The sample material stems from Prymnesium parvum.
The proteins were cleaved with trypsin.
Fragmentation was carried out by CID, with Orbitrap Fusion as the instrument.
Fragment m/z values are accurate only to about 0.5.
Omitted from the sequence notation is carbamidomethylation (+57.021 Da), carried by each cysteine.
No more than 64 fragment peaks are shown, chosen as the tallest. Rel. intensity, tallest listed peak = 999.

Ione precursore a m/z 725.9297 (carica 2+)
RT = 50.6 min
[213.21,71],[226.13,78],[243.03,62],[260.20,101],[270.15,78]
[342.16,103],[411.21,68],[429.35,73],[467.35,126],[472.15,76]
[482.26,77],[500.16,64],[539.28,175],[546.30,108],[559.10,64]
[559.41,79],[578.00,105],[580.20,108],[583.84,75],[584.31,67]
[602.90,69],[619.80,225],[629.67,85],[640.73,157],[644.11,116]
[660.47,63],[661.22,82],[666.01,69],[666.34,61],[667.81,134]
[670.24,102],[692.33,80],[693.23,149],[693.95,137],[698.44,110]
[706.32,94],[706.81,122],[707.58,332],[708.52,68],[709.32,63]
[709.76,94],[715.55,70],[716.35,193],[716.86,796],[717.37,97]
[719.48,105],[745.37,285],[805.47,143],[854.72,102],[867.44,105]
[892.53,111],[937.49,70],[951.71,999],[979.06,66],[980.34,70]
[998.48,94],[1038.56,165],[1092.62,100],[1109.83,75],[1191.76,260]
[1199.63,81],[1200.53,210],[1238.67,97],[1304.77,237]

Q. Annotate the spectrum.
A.
260.20	y2+
629.67	y7+
854.72	y9+
951.71	y10+
1038.56	y11+
1109.83	y12+
1238.67	y13+
619.80	y13++
213.21	b2+
342.16	b3+
500.16	b5+
1092.62	b12+
1191.76	b13+
1304.77	b14+
482.26	b5-H2O+
707.58	b7-H2O+
805.47	b8-NH3+
472.15	a5+
716.86	prec-H2O++

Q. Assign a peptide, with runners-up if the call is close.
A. VLEASPKPGGGVVLK (high, 99%)

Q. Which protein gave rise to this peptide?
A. Dihydrolipoyl dehydrogenase (AB1Y20_007235, A0AB34ITY1), residues 277 to 291.

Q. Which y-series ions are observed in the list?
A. y2, y7, y9, y10, y11, y12 and y13.

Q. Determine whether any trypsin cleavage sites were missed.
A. None present.

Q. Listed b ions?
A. b2, b3, b5, b12, b13 and b14.